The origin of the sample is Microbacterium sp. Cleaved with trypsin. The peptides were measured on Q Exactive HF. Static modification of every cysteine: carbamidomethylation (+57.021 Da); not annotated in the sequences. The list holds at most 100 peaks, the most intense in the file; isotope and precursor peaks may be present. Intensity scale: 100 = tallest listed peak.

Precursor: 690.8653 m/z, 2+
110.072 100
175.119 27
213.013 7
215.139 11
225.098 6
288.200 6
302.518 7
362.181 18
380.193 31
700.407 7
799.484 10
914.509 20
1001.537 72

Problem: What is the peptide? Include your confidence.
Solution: ELHSDVQNAVLR
Match confidence: 99%

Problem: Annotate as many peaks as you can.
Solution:
ion	m/z
immonium H	110.07
y1	175.12
a2	215.14
internal-HS	225.10
y2	288.20
b3-H2O	362.18
b3	380.19
y6	700.41
y7	799.48
y8	914.51
y9	1001.54